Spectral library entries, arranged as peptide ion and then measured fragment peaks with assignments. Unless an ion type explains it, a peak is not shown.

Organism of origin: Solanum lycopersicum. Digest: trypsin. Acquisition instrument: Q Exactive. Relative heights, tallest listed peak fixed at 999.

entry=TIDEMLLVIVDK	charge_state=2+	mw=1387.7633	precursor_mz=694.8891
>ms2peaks
* 187.144 -> 999 (a2)
* 215.139 -> 142 (b2)
* 1174.635 -> 135 (y10)
* 474.291 -> 124 (y4)
* 376.119 -> 74 (internal DEM)
* 489.202 -> 71 (internal IDEM)
* 361.207 -> 67 (y3)
* 326.245 -> 64 (internal LLV)
* 686.444 -> 59 (y6)
* 245.077 -> 58 (internal DE)
* 573.363 -> 58 (y5)
* 227.176 -> 49 (internal LL)
* 930.564 -> 49 (y8)
* 129.103 -> 40 (y1-18)
* 213.160 -> 40 (internal LV)
Probability: 99%

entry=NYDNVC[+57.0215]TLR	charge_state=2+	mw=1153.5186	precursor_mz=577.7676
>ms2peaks
* 877.419 -> 999 (y7)
* 250.119 -> 747 (a2)
* 136.076 -> 605 (immonium Y)
* 762.393 -> 410 (y6)
* 549.281 -> 406 (y4)
* 175.119 -> 238 (y1)
* 648.351 -> 172 (y5)
* 278.113 -> 170 (b2)
* 261.087 -> 103 (b2-17)
* 389.251 -> 99 (y3)
* 532.257 -> 83 (y4-17)
* 288.203 -> 74 (y2)
* 860.388 -> 70 (y7-17)
* 745.367 -> 45 (y6-17)
* 1040.483 -> 39 (y8)
* 393.141 -> 35 (b3)
Probability: 99%

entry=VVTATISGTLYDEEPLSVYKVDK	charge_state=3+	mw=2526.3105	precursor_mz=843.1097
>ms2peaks
* 171.149 -> 999 (a2)
* 1048.605 -> 590 (y9)
* 199.144 -> 584 (b2)
* 1584.777 -> 334 (y13)
* 1421.729 -> 331 (y12)
* 652.368 -> 270 (y5)
* 256.129 -> 266 (internal TAT-18)
* 838.474 -> 247 (y7)
* 136.076 -> 218 (immonium Y)
* 971.984 -> 206 (y17^2)
* 1306.688 -> 191 (y11)
* 274.140 -> 178 (internal TAT)
* 129.102 -> 169 (y1-18)
* 1177.644 -> 168 (y10)
* 262.141 -> 158 (y2)
* 300.193 -> 154 (b3)
* 147.112 -> 153 (y1)
* 282.181 -> 150 (b3-18)
* 173.092 -> 146 (internal TA)
* 187.144 -> 133 (internal TI-28)
* 1165.095 -> 124 (y21^2)
* 353.220 -> 124 (b4-18)
* 1028.529 -> 121 (y18^2)
* 489.303 -> 121 (y4)
* 145.097 -> 111 (internal TA-28)
* 1942.976 -> 110 (y17)
* 201.125 -> 100 (internal VT)
* 215.139 -> 72 (internal TI)
* 928.470 -> 72 (y16^2)
* 524.808 -> 70 (y9^2)
* 361.208 -> 66 (y3)
* 454.268 -> 65 (b5-18)
* 173.128 -> 62 (internal VT-28)
* 359.194 -> 59 (internal TISG)
Probability: 99%